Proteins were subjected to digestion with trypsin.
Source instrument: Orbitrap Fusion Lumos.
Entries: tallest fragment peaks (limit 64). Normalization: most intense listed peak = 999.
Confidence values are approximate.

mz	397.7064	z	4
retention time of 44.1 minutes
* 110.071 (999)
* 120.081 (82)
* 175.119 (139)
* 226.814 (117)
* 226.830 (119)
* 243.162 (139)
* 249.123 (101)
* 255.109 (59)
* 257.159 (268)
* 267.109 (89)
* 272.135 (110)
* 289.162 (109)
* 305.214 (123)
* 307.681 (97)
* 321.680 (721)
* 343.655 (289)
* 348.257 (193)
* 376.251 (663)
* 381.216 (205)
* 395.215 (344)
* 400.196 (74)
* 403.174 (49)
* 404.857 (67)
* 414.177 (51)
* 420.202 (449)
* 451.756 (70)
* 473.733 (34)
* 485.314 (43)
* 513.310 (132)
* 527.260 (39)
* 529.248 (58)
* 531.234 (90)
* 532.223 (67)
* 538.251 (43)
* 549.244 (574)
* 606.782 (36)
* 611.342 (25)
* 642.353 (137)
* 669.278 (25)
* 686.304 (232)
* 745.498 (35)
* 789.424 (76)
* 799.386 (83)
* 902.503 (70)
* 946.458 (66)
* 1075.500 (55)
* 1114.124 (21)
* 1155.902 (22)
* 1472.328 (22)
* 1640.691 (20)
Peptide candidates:
#1 [TMTpro]-AHEFLHEMNR, high, 99%
Modifications: a TMTpro tag on the N-terminus
Calculated mass: 1586.7948 Da
Error: +1.0 ppm
Matched intensity: 87%
Bonds covered: 9 of 9
Neutral mass: 1586.796 Da
Peak annotations:
* 110.071 (999) = imm H
* 120.081 (82) = imm F
* 175.119 (139) = y1+
* 226.814 (117) = unassigned
* 226.830 (119) = unassigned
* 243.162 (139) = unassigned
* 249.123 (101) = unassigned
* 255.109 (59) = unassigned
* 257.159 (268) = b2++
* 267.109 (89) = int(HE)
* 272.135 (110) = y2-NH3+
* 289.162 (109) = y2+
* 305.214 (123) = intact tag
* 307.681 (97) = unassigned
* 321.680 (721) = b3++
* 343.655 (289) = y5++
* 348.257 (193) = a1+
* 376.251 (663) = b1+
* 381.216 (205) = unassigned
* 395.215 (344) = b4++
* 400.196 (74) = y6++
* 403.174 (49) = y3-NH3+
* 404.857 (67) = y9+++
* 414.177 (51) = int(HEF)
* 420.202 (449) = y3+
* 451.756 (70) = b5++
* 473.733 (34) = y7++
* 485.314 (43) = a2+
* 513.310 (132) = b2+
* 527.260 (39) = int(HEFL)
* 529.248 (58) = y8-H2O++
* 531.234 (90) = y4-H2O+
* 532.223 (67) = y4-NH3+
* 538.251 (43) = y8++
* 549.244 (574) = y4+
* 606.782 (36) = y9++
* 611.342 (25) = unassigned
* 642.353 (137) = b3+
* 669.278 (25) = y5-NH3+
* 686.304 (232) = y5+
* 745.498 (35) = unassigned
* 789.424 (76) = b4+
* 799.386 (83) = y6+
* 902.503 (70) = b5+
* 946.458 (66) = y7+
* 1075.500 (55) = y8+
* 1114.124 (21) = unassigned
* 1155.902 (22) = unassigned
* 1472.328 (22) = unassigned
* 1640.691 (20) = unassigned